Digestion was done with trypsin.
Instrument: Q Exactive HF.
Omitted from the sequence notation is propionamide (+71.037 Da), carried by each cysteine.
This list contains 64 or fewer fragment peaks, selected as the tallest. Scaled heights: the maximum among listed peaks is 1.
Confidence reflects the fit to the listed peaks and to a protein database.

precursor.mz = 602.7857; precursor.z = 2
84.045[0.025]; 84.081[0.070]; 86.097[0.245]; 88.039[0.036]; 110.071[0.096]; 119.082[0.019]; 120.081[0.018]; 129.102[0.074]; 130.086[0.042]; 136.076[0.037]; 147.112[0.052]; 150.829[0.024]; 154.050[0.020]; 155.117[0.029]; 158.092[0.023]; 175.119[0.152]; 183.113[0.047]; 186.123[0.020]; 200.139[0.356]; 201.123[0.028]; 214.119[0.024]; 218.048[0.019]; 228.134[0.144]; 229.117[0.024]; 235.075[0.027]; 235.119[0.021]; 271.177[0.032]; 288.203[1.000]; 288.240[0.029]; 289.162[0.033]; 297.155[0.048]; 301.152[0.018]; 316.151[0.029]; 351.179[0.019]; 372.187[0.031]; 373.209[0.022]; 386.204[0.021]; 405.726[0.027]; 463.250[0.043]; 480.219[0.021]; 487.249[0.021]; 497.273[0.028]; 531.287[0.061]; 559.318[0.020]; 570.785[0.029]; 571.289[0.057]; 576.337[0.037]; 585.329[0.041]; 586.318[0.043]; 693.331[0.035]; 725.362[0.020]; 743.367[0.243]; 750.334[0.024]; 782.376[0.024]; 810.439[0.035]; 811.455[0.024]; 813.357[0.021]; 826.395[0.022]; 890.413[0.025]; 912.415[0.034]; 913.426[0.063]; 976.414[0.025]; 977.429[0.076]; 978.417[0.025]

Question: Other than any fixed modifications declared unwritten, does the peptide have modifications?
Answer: Yes, report oxidation on M4.

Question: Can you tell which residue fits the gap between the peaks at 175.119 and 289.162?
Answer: The interval measures 114.043 and matches asparagine (N), residue mass 114.043.

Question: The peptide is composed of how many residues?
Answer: Residue count: 10.

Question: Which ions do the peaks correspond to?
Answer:
175.119 y1
289.162 y2
531.287 y4
743.367 y6
372.187 y6 2+
977.429 y8
228.134 b2
158.092 y1-NH3
725.362 y6-H2O
480.219 y8-H2O 2+
297.155 b3-H2O
200.139 a2
570.785 precursor-CH4SO 2+
84.045 E-H2O immonium
86.097 L/I immonium
88.039 D immonium

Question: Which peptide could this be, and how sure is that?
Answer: NLSM(+15.99)PDLENR
Probability: 99%